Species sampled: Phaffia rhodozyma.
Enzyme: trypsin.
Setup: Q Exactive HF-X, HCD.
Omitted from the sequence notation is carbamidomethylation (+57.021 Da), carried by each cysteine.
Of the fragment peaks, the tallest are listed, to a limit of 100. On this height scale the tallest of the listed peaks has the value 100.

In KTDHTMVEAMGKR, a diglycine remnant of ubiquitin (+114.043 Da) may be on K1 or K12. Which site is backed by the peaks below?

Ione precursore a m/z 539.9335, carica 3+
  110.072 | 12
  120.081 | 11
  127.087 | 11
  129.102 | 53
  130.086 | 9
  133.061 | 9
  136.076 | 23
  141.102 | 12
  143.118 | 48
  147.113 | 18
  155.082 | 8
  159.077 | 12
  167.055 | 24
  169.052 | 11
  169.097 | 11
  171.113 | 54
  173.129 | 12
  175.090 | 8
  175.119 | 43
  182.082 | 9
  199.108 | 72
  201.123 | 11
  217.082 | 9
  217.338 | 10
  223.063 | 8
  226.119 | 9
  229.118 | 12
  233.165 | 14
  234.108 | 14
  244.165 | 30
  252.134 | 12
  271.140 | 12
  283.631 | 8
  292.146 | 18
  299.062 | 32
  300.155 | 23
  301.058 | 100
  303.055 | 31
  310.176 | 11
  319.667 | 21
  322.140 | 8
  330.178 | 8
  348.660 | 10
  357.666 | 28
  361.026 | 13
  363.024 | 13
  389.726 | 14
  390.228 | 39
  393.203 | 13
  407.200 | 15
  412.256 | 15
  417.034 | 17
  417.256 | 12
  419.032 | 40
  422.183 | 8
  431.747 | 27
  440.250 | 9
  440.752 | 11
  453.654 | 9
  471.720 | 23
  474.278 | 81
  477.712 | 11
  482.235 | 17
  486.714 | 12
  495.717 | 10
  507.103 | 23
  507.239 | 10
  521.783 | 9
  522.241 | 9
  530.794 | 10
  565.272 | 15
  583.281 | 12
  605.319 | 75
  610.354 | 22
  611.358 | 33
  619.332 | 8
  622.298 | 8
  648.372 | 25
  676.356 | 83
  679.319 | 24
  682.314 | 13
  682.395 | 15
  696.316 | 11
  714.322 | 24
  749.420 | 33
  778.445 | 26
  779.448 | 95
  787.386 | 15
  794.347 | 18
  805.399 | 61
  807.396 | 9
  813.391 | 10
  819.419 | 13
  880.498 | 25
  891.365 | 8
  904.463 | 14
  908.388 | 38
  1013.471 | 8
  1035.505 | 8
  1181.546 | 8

When tested against y3 at 474.278, y4 at 605.319 and y5 at 676.356, the placement at K12 holds and the placement at K1 does not. The modified site is K12, giving KTDHTMVEAMGK[+114.0429]R.

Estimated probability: 99%
Fragment matches: 175.119 [y1] | 417.256 [y2] | 474.278 [y3] | 605.319 [y4] | 676.356 [y5] | 805.399 [y6] | 904.463 [y7] | 1035.505 [y8] | 482.235 [b4] | 583.281 [b5] | 292.146 [b5 2+] | 714.322 [b6] | 357.666 [b6 2+] | 813.391 [b7] | 407.200 [b7 2+] | 471.720 [b8 2+] | 1013.471 [b9] | 507.239 [b9 2+] | 787.386 [y6-H2O] | 565.272 [b5-H2O] | 283.631 [b5-NH3 2+] | 696.316 [b6-H2O] | 348.660 [b6-H2O 2+] | 300.155 [int(VEA)] | 110.072 [imm(H)]